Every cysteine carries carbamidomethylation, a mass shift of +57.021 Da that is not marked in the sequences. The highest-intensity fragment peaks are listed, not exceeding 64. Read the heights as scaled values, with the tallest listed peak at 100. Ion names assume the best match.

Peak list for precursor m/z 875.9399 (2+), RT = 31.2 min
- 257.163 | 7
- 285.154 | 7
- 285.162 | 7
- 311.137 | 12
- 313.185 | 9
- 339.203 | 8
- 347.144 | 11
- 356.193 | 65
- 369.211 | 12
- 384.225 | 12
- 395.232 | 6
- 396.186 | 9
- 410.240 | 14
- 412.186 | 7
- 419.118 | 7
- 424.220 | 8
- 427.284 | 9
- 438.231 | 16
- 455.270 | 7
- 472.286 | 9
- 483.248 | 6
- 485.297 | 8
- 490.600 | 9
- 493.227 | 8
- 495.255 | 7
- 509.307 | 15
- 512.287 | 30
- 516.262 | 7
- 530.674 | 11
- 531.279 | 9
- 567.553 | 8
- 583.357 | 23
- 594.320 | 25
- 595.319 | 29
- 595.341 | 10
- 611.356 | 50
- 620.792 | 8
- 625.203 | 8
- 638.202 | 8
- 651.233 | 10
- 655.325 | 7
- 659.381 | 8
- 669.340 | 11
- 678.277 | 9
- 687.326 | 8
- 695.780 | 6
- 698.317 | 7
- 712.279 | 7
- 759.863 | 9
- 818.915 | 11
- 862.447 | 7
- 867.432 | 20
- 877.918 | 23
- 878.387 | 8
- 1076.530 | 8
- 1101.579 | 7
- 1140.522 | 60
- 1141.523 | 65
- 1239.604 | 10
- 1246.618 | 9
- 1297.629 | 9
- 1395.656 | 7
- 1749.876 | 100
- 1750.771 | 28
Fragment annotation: {"y(9)": 1140.522, "y(10)": 1239.604, "y(12)": 1395.656, "b(3)": 285.154, "b(4)": 356.193, "b(5)": 455.270, "b(6)": 512.287, "b(7)": 611.356, "y(9)-64": 1076.530, "b(5)-17": 438.231, "b(6)-17": 495.255, "b(7)-17": 594.320, "a(3)": 257.163, "a(7)": 583.357, "precursor-17(2+)": 867.432, "internal-NVAV": 384.225, "y(9) 13C": 1141.523}
Rank 1: ANVAVGVPYTQEM(+15.99)IDK, very likely, 90%
PTMs: oxidation on M13; Chemical formula: C76H123N19O26S; Theoretical neutral mass: 1749.8607 Da; Cleavages seen: 5 of 15; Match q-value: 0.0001; Protein match: CcoO, cytochrome c oxidase, cbb3-type, subunit II (ccoO, Q57EZ8); Residues: 162-177; Observed mass: 1749.865 Da; Order taken from the database: A1-V3, P8-K16

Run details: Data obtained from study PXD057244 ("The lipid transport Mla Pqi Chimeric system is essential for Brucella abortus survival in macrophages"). Organism(s): Brucella abortus. Experimental condition: material: cell lysate; extract: Strep-tag affinity pull-down of MpcA (MagStrep XT beads). Digestion enzyme: trypsin. The instrument in this experiment was timsTOF Pro.